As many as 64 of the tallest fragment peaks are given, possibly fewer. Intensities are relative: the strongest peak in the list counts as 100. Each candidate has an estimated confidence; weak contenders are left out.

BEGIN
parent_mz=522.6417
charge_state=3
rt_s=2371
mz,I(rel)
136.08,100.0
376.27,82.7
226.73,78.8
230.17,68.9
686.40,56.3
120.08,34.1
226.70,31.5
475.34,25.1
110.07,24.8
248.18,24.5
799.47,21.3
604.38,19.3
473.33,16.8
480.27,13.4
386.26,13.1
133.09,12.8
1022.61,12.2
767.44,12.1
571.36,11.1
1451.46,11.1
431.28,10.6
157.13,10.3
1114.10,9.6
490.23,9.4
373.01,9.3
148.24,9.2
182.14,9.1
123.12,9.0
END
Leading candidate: [TMT6plex]-ILDDLYEVK[TMT6plex]
Confidence: almost certain, 99%
Close rivals: nothing close
Modifications: a TMT 6/10/11-plex tag on the N-terminus and a TMT 6/10/11-plex tag on K9
Chemical formula: C67[13C]8H122N12[15N]2O21
Precursor mass error: -5.4 ppm
Explained intensity: 53%
Cleavages seen: 6 of 8
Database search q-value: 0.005
Interpreted peaks: immonium Y 136.08 | y1 376.27 | intact tag 230.17 | b4 686.40 | y2 475.34 | b5 799.47 | y3 604.38 | y4 767.44 | b3 571.36

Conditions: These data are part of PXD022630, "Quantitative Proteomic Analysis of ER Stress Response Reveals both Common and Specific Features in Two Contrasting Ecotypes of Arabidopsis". Sample: Arabidopsis thaliana. Proteolysis was carried out with trypsin. The peptide ions were fragmented by HCD; the mass spectrometer was Q Exactive.